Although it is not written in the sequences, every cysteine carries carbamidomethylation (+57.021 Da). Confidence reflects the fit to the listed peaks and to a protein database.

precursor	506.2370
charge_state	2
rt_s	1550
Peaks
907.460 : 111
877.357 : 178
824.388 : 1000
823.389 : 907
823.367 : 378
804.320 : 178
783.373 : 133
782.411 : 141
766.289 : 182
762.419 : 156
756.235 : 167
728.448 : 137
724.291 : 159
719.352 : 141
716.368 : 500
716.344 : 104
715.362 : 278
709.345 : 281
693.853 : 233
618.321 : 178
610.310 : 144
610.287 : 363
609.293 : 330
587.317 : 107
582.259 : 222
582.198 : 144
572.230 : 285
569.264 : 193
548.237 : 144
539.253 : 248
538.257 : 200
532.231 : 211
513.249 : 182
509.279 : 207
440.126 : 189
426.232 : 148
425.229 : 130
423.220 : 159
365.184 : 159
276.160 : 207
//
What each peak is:
276.160 → y2
423.220 → y3
538.257 → y4
609.293 → y5
823.389 → y7
Top candidate: STDVADFEK
ID confidence: 99%
Lower-ranked matches: none in contention
Elemental formula: C43H66N10O18
Precursor error: +3.7 ppm
Explained intensity: 19%
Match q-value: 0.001
Protein: Membrane fusion protein, cobalt-zinc-cadmium efflux system (SAMN05444388_1217, A0A1M5VXF2)
Location: 102-110
Species: Flavobacterium johnsoniae
Precursor neutral mass: 1010.459 Da
Residues whose order the peaks leave open: S1-T2, D3-V4, E8-K9

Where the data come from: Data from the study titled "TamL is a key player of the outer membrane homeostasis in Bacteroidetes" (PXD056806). Sample: Flavobacterium johnsoniae. Sample conditions: medium: CYE medium. Proteolysis: trypsin. Instrument used: timsTOF Pro.